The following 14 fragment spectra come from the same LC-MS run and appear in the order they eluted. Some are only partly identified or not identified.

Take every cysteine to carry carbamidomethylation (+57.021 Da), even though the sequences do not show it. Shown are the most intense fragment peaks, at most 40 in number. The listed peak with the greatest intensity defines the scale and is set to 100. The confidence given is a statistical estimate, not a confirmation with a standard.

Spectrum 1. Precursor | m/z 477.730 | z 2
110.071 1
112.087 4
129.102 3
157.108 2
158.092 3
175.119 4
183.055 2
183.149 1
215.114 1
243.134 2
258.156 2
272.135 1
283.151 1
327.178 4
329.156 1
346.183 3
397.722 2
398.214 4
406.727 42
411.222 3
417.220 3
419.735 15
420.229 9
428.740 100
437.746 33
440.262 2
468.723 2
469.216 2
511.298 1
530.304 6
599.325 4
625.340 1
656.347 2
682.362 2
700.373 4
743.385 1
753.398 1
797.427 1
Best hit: RTS[Phospho]LAGGGR
Match confidence: secure
Peak assignments: 112.087: R-NH3 immonium, 157.108: y1-H2O, 158.092: y1-NH3, 175.119: y1, 215.114: y2-NH3, 258.156: b2, 272.135: y3-NH3, 327.178: b3-H3PO4, 329.156: y4-NH3, 346.183: y4, 417.220: y5, 428.740: p-H3PO4^2+, 440.262: b4-H3PO4, 468.723: p-H2O^2+, 469.216: p-NH3^2+, 511.298: b5-H3PO4, 530.304: y6, 599.325: y7-H3PO4, 625.340: b7-H3PO4, 682.362: b8-H3PO4, 700.373: y8-H3PO4

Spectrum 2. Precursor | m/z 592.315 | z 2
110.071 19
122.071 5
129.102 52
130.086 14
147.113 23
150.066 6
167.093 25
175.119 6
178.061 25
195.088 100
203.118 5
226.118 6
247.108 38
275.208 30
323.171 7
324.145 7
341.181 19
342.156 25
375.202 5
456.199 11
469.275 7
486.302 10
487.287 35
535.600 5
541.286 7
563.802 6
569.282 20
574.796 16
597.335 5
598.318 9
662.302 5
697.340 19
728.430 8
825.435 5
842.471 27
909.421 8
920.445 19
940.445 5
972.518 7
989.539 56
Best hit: GHFNIQPN[Deamidated]KK
Match confidence: secure
Peak assignments: 110.071: H immonium, 129.102: y1-H2O, 130.086: y1-NH3, 147.113: y1, 167.093: a2, 195.088: b2, 226.118: int QP, 275.208: y2, 324.145: b3-H2O, 341.181: int PN[Deamidated]K, 342.156: b3, 375.202: int FNI, 456.199: b4, 469.275: y4-H2O, 487.287: y4, 541.286: a5, 563.802: y9^2+, 569.282: b5, 598.318: y5-NH3, 697.340: b6, 728.430: y6, 842.471: y7, 909.421: b8, 972.518: y8-NH3, 989.539: y8

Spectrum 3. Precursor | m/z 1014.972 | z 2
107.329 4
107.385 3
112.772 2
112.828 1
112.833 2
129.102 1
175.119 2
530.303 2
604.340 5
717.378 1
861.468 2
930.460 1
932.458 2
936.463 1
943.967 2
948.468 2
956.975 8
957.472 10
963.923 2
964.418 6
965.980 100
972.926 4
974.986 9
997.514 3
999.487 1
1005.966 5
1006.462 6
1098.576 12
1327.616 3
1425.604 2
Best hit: SKAEETQRS[Phospho]VNDLTSQR
Match confidence: favoured
Could also be: S[Phospho]KAEETQRSVNDLTSQR - outside chance
Peak assignments, taking the likeliest candidate: 175.119: y1, 604.340: y5, 930.460: b8, 965.980: p-H3PO4^2+, 999.487: b9-H3PO4, 1005.966: p-H2O^2+, 1006.462: p-NH3^2+, 1327.616: b12-H3PO4, 1425.604: b12

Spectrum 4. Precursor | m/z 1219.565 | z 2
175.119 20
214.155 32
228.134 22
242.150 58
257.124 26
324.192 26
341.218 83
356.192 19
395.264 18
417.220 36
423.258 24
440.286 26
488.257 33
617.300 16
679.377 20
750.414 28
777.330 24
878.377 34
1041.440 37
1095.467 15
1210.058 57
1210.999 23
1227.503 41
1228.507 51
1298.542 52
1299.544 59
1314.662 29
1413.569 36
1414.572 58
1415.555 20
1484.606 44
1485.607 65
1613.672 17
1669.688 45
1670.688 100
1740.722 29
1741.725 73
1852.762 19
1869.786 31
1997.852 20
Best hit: QLVVQQAGQADAGEYTCEAGGQR isolated at M+2
Match confidence: probable
Could also be: QLVVQQ[Deamidated]AGQADAGEYTCEAGGQR isolated at M+1 - outside chance
Peak assignments, taking the likeliest candidate: 175.119: y1, 214.155: a2, 228.134: int VQ, 242.150: b2, 257.124: int QQ, 324.192: b3-NH3, 341.218: b3, 356.192: int VQQ, 417.220: y4, 423.258: b4-NH3, 440.286: b4, 488.257: y5, 617.300: y6, 679.377: b6-NH3, 750.414: b7-NH3, 777.330: y7, 878.377: y8, 1041.440: y9, 1210.058: p-NH3^2+, 1227.503: y11, 1228.507: y11 isotope, 1298.542: y12, 1299.544: y12 isotope, 1413.569: y13, 1414.572: y13 isotope, 1484.606: y14, 1485.607: y14 isotope, 1669.688: y16, 1670.688: y16 isotope, 1740.722: y17, 1741.725: y17 isotope

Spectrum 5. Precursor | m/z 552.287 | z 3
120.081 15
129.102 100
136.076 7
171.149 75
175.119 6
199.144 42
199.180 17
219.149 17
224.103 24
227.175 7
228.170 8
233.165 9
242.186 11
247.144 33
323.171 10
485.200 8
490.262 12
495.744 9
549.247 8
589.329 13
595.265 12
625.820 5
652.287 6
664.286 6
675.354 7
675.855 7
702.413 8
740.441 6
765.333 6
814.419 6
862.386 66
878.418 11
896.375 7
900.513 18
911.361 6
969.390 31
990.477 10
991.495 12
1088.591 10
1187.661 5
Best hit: VVVFIKP[Oxidation]TCPYCR
Match confidence: uncertain
Peak assignments: 120.081: F immonium, 136.076: Y immonium, 171.149: a2, 175.119: y1, 199.144: b2, 485.200: y7^2+, 549.247: y8^2+, 595.265: y4, 969.390: y7

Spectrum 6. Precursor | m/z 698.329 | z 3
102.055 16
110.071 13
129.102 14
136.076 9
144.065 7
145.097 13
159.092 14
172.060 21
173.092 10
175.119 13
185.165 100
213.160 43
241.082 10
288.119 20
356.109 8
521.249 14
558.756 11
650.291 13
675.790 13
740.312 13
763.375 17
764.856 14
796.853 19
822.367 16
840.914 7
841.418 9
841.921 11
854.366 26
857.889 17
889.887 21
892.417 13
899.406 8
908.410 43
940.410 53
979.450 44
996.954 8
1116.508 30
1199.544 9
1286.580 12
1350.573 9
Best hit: VLTADLESM[Oxidation]HSELENMTR isolated at M+1
Match confidence: secure
Peak assignments: 102.055: E immonium, 110.071: H immonium, 145.097: int TA-CO, 173.092: int TA, 175.119: y1, 185.165: a2, 213.160: b2, 288.119: int TAD, 521.249: y4, 558.756: y9^2+, 650.291: y5, 675.790: y11^2+, 740.312: y12^2+, 763.375: y6, 764.856: y13-CH4SO^2+, 796.853: y13^2+, 822.367: y14-CH4SO^2+, 854.366: y14^2+, 857.889: y15-CH4SO^2+, 889.887: y15^2+, 892.417: y7, 908.410: y16-CH4SO^2+, 940.410: y16^2+, 979.450: y8, 996.954: y17^2+, 1116.508: y9, 1199.544: y10-CH4SO, 1286.580: y11-CH4SO, 1350.573: y11

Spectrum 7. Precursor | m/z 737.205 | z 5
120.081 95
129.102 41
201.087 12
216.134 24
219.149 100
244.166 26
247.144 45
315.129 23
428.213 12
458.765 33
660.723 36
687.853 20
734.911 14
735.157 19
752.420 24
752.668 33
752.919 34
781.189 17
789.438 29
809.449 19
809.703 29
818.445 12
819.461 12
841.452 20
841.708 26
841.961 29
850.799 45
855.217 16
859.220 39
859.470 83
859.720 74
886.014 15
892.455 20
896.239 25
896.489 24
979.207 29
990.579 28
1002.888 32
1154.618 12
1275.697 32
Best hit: VFAEN[Deamidated]LAGLSKPSPSSDPIKACRPIKPPGPPINPK isolated at M+1
Match confidence: uncertain
Could also be: VFAENLAGLSKPSPSSDPIKACRPIKPPGPPINPK isolated at M+2 - uncertain
Peak assignments, taking the likeliest candidate: 120.081: F immonium, 129.102: y1-H2O, 201.087: int AE, 216.134: int SK, 219.149: a2, 244.166: y2, 247.144: b2, 458.765: y9^2+, 660.723: y18^3+, 789.438: y22^3+, 818.445: y23^3+, 850.799: y24^3+, 979.207: y28^3+, 990.579: y18^2+, 1002.888: y29^3+, 1275.697: y24^2+

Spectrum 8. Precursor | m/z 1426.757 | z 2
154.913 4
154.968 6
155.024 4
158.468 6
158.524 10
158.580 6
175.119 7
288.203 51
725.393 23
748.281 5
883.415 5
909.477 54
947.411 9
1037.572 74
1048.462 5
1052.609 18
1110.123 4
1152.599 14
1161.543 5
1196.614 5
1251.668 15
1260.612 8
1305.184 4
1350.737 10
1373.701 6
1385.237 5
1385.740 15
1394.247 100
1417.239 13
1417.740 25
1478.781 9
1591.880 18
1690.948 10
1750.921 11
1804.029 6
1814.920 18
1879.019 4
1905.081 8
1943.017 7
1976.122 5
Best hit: IENM[Oxidation]EDKATLVLQVVDKPSPPQDLR isolated at M+1
Match confidence: probable
Peak assignments: 175.119: y1, 288.203: y2, 725.393: y6, 748.281: b6, 883.415: b8-CH4SO, 909.477: y8, 947.411: b8, 1037.572: y9, 1048.462: b9, 1052.609: y19^2+, 1110.123: y20^2+, 1152.599: y10, 1161.543: b10, 1196.614: b11-CH4SO, 1251.668: y11, 1260.612: b11, 1305.184: y23^2+, 1350.737: y12, 1373.701: b12, 1394.247: p-CH4SO^2+, 1417.239: p-H2O^2+, 1417.740: p-NH3^2+, 1591.880: y14, 1690.948: y15, 1750.921: b16-CH4SO, 1804.029: y16, 1814.920: b16, 1879.019: b17-CH4SO, 1905.081: y17, 1943.017: b17, 1976.122: y18

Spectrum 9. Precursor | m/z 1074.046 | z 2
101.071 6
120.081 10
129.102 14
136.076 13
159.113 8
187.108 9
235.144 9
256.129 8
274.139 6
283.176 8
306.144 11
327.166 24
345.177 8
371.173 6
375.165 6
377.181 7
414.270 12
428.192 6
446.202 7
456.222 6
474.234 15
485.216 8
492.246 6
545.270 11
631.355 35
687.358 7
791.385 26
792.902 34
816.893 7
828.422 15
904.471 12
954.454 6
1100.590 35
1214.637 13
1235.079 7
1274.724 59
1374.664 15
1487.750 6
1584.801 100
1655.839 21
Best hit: SVSAFAPICNPVLCPW[Oxidation]GKK
Match confidence: favoured
Could also be: SVSAFAPICNPVLCP[Oxidation]WGKK - outside chance
Peak assignments, taking the likeliest candidate: 120.081: F immonium, 129.102: y1-H2O, 159.113: a2, 187.108: b2, 256.129: b3-H2O, 274.139: b3, 306.144: int SAF, 327.166: b4-H2O, 345.177: b4, 371.173: int PIC, 377.181: int SAFA, 474.234: b5-H2O, 485.216: int PICN, 492.246: b5, 545.270: b6-H2O, 631.355: y5, 791.385: y6, 792.902: y13^2+, 828.422: y14^2+, 904.471: y7, 1100.590: y9, 1214.637: y10, 1374.664: y11, 1487.750: y12, 1584.801: y13, 1655.839: y14

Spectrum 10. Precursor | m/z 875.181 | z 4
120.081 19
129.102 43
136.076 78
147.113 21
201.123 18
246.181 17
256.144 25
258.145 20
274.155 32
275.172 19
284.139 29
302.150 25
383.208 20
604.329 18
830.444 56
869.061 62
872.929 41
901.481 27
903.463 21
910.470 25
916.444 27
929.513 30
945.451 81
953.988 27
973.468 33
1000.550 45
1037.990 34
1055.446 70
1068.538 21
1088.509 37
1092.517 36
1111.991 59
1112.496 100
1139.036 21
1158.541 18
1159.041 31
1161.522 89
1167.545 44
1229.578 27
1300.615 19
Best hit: INM[Oxidation]KDLVVAYGTTENSPVTFAHFPEDTVEQK isolated at M+1
Match confidence: secure
Peak assignments: 120.081: F immonium, 129.102: y1-H2O, 136.076: Y immonium, 147.113: y1, 201.123: int VT, 258.145: y2-NH3, 275.172: y2, 604.329: y5, 830.444: b7, 872.929: y15^2+, 916.444: y16^2+, 929.513: b8, 945.451: y8, 973.468: y17^2+, 1000.550: b9, 1037.990: y18^2+, 1088.509: y19^2+, 1092.517: y9, 1139.036: y20^2+, 1158.541: y21-H2O^2+, 1159.041: y21-NH3^2+, 1167.545: y21^2+, 1229.578: y10, 1300.615: y11

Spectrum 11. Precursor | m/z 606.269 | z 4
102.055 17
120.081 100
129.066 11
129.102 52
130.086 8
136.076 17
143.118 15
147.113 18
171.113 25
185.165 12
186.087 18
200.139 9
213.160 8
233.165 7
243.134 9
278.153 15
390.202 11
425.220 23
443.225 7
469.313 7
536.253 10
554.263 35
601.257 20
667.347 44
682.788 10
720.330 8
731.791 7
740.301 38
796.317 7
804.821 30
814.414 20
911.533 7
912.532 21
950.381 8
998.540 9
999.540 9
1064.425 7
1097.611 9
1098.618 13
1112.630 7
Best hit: DGDKN[Deamidated]NDGRIDYDEFLEFMK
Match confidence: uncertain
Could also be: DGDKNN[Deamidated]DGRIDYDEFLEFMK - uncertain
Peak assignments, taking the likeliest candidate: 102.055: E immonium, 120.081: F immonium, 129.102: y1-H2O, 130.086: y1-NH3, 136.076: Y immonium, 147.113: y1, 243.134: int LE, 278.153: y2, 390.202: int EFL, 425.220: y3, 536.253: y4-H2O, 554.263: y4, 601.257: b11^2+, 667.347: y5, 682.788: b12^2+, 731.791: b13-NH3^2+, 740.301: b13^2+, 796.317: b14-NH3^2+, 804.821: b14^2+, 814.414: y6

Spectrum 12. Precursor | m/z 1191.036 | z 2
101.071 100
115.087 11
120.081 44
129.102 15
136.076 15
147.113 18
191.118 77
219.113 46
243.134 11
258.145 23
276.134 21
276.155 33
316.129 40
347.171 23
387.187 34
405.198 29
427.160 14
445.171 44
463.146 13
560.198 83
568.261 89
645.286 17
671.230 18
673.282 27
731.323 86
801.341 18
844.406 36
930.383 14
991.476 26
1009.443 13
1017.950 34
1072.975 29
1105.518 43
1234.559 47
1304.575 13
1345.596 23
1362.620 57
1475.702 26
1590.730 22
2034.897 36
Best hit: AFQPW[Dioxidation]EDIQENFLYYEEK
Match confidence: probable
Peak assignments: 101.071: Q immonium, 120.081: F immonium, 129.102: y1-H2O, 136.076: Y immonium, 147.113: y1, 191.118: a2, 219.113: b2, 258.145: y2-H2O, 276.134: int FQ, 276.155: y2, 316.129: int PW[Dioxidation], 347.171: b3, 387.187: y3-H2O, 405.198: y3, 427.160: int PW[Dioxidation]E-H2O, 445.171: int PW[Dioxidation]E, 463.146: int W[Dioxidation]ED, 560.198: int PW[Dioxidation]ED, 568.261: y4, 673.282: int PW[Dioxidation]EDI, 731.323: y5, 801.341: int PW[Dioxidation]EDIQ, 844.406: y6, 991.476: y7, 1009.443: y15-NH3^2+, 1017.950: y15^2+, 1072.975: y16-H2O^2+, 1105.518: y8, 1234.559: y9, 1345.596: y10-NH3, 1362.620: y10, 1475.702: y11, 1590.730: y12, 2034.897: y15

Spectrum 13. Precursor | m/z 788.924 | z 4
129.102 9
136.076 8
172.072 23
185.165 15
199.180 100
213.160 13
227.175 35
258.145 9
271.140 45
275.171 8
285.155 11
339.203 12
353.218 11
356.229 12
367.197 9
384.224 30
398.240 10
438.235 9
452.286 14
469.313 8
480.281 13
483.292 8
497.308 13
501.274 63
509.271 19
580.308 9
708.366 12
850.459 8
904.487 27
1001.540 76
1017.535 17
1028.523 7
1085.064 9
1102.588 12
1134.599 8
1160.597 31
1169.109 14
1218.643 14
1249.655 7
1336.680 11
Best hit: unknown

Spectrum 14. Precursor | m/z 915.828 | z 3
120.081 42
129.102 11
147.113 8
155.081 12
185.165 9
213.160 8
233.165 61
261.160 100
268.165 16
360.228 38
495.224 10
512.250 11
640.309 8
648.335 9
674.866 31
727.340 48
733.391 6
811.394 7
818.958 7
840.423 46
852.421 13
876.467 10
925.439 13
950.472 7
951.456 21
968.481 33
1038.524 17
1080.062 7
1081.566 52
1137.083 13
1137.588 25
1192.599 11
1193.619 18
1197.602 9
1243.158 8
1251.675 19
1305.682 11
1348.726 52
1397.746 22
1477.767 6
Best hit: FLVLNYKDKFEPGILQLSQW[Dioxidation]FK
Match confidence: probable
Peak assignments: 120.081: F immonium, 129.102: y1-H2O, 147.113: y1, 155.081: int PG, 185.165: int LV-CO, 213.160: int LV, 233.165: a2, 261.160: b2, 268.165: int PGI, 360.228: b3, 495.224: y3-NH3, 512.250: y3, 640.309: y4, 674.866: y11^2+, 727.340: y5, 733.391: b6-NH3, 840.423: y6, 950.472: y7-H2O, 951.456: y7-NH3, 968.481: y7, 1080.062: y17^2+, 1081.566: y8, 1137.083: y18^2+, 1137.588: y18^2+ isotope, 1193.619: y19^2+, 1243.158: y20^2+, 1251.675: y10, 1348.726: y11, 1397.746: b11, 1477.767: y12

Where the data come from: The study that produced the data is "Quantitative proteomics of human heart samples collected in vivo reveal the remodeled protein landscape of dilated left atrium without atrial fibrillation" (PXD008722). Sample from Homo sapiens. Digestion protease: trypsin. Instrument used: Q Exactive. Fragmentation used: HCD.